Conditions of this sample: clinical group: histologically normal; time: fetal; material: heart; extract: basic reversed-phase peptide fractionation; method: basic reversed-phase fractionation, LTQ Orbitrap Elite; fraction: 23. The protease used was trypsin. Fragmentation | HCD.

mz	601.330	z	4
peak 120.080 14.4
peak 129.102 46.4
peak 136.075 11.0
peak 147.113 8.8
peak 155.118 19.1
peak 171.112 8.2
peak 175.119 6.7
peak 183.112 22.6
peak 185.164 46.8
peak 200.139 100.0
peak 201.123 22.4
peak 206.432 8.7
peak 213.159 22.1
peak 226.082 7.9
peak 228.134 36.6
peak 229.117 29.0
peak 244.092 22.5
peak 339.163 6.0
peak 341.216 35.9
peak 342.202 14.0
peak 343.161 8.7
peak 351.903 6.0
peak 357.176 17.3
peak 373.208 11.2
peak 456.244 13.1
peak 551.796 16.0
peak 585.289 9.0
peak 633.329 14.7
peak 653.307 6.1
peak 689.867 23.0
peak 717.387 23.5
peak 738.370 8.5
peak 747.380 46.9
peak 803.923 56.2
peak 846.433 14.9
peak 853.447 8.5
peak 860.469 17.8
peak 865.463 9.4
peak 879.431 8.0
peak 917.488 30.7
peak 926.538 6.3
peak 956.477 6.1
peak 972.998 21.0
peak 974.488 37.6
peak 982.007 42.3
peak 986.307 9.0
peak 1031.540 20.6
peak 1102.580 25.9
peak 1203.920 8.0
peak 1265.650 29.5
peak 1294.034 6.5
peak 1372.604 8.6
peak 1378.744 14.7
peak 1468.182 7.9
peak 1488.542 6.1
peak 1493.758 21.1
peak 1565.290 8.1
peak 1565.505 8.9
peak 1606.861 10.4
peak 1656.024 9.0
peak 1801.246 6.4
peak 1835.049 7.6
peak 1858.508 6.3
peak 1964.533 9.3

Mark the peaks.
y1 +K 147.11
y3 +PE 373.21
y6 +STR 717.39
y7 +E 846.43
y8 +Q 974.49
y9 +K 1102.58
y9 2+ 551.80
y10 +Y 1265.65
y10 2+ 633.33
y11 +I 1378.74
y11 2+ 689.87
y12 +D 1493.76
y12 2+ 747.38
y13 +I 1606.86
y13 2+ 803.92
y14 2+ +I 860.47
y15 2+ +N 917.49
y16 2+ +E 982.01
y17 2+ +V 1031.54
b2 +NL 228.13
b3 +L 341.22
y1-H2O 129.10
y8-H2O 956.48
y12-H2O 2+ 738.37
y16-H2O 2+ 973.00
a2 200.14
internal LV-CO 185.16
internal VE-CO 201.12
internal LV 213.16
internal EN-H2O 226.08
internal VE 229.12
internal EN 244.09
internal ENI-H2O 339.16
internal LVE 342.20
internal VEN 343.16
internal ENI 357.18
internal LVEN 456.24
imm. Y 136.08

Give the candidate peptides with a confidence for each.
NLLVENIIDIYKQESTRPEK
Est. probability: 0.99

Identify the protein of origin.
Tripartite motif-containing protein 55 (TRIM55, Q9BYV6), residues 98 to 117.